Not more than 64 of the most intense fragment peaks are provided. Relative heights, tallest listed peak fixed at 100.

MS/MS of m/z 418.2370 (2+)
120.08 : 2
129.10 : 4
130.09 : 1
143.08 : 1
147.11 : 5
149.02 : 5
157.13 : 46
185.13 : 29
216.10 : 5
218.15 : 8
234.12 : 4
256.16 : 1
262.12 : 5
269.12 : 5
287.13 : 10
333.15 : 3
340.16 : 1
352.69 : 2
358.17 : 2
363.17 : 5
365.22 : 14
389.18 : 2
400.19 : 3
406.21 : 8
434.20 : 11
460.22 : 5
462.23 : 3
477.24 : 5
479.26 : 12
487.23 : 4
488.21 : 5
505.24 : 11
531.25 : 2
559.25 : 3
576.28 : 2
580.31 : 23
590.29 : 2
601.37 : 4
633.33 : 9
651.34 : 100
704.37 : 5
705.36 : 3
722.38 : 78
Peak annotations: y1 +K 147.11, y2 +A 218.15, y3 +F 365.22, y4 +N 479.26, y5 +T 580.31, y6 +A 651.34, y7 +A 722.38, b2 +LA 185.13, b3 +A 256.16, y1-H2O 129.10, y1-NH3 130.09, y4-NH3 462.23, y6-H2O 633.33, y7-H2O 704.37, y7-H2O²⁺ 352.69, a2 157.13, internal AA 143.08, internal TN 216.10, internal NF-CO 234.12, internal NF 262.12, internal ATN-H2O 269.12, internal ATN 287.13, internal NFA 333.15, internal AATN 358.17, internal TNF 363.17, internal ATNF 434.20, imm F 120.08
First choice: LAATNFAK
Match probability: 0.99
Could also be: none in contention
Modified residues: none; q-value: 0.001; Measured neutral mass: 834.459 Da; Order taken from the database: none

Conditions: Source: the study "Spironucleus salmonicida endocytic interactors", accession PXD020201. Source organism: Spironucleus salmonicida. Native anti-HA co-immunoprecipitation from wild-type and HA-CHC transgenic S. salmonicida trophozoites without cross-linking; SDS-PAGE, Instant blue staining, in-gel trypsin digestion; label-free LC-MS/MS on Orbitrap Fusion Lumos; Scaffold spectral-count filtering. Experimental condition: extract: native anti-HA co-immunoprecipitation eluate. Protease used: trypsin. Source instrument: Orbitrap Fusion Lumos.